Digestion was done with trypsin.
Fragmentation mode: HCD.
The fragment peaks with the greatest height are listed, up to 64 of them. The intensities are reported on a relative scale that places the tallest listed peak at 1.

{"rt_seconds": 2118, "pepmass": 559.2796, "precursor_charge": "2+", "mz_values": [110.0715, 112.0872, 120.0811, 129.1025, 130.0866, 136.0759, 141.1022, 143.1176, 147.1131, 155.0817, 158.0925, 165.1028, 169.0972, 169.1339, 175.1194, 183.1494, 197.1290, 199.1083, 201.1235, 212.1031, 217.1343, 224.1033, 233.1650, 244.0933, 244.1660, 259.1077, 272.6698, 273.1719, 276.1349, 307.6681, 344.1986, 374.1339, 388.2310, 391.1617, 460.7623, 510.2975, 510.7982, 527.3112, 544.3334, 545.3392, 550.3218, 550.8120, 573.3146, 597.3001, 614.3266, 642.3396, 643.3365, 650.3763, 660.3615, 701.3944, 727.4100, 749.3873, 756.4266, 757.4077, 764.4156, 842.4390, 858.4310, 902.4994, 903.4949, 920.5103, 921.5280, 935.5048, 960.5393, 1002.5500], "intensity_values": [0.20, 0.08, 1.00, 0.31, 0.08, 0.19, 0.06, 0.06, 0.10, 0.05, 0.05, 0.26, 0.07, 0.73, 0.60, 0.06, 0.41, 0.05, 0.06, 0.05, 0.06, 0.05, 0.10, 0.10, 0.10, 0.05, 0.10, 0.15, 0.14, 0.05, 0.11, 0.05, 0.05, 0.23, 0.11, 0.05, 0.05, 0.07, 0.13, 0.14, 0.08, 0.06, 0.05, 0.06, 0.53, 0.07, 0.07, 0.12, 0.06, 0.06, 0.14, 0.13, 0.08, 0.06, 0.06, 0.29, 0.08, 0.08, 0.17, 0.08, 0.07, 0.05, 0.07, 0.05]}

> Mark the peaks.
112.0872 is imm R-NH3, 120.0811 is imm F, 158.0925 is y1-NH3, 175.1194 is y1, 259.1077 is b2-NH3, 276.1349 is b2, 307.6681 is y5^2, 374.1339 is b3-NH3, 391.1617 is b3, 597.3001 is y5-NH3, 614.3266 is y5, 727.4100 is y6, 842.4390 is y7

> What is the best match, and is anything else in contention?
FQDIPNIDR, 90%

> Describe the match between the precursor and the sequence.
We calculate m/z 559.2855, so the error is -10.5 ppm.

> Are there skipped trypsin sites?
Zero missed sites.